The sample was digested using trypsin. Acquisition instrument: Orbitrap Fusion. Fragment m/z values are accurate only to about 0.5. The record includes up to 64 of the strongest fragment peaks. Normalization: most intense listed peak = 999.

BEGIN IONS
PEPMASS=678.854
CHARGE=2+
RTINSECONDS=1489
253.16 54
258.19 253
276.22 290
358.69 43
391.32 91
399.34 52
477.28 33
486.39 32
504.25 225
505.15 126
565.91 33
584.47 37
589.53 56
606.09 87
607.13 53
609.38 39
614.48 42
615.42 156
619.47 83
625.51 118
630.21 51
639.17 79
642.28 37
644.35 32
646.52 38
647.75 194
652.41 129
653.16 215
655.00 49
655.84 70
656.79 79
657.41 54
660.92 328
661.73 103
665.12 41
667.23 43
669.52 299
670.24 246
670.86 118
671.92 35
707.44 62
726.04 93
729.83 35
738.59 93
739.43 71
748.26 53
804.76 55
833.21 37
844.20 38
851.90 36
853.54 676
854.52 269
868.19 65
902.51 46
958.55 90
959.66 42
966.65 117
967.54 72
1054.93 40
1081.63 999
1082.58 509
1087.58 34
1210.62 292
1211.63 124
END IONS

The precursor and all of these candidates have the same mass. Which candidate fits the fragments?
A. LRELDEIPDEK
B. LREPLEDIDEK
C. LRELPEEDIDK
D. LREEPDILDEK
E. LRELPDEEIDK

B fits best. The number of matched b and y ions is 9 for A, 15 for B, 9 for C, 12 for D and 9 for E.

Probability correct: 0.99
Fragment ions: {"1081.63": "b9", "853.54": "b7", "1082.58": "b9 iso1", "1210.62": "b10", "276.22": "y2", "854.52": "b7 iso1", "258.19": "y2-H2O", "670.24": "p-H2O^2+", "504.25": "y4", "1211.63": "b10 iso1", "966.65": "b8", "738.59": "b6", "391.32": "y3", "958.55": "y8", "606.09": "b10^2+", "619.47": "y5", "967.54": "b8 iso1", "253.16": "b2-NH3", "399.34": "b3", "959.66": "y8 iso1", "609.38": "b5", "1087.58": "y9", "486.39": "y4-H2O"}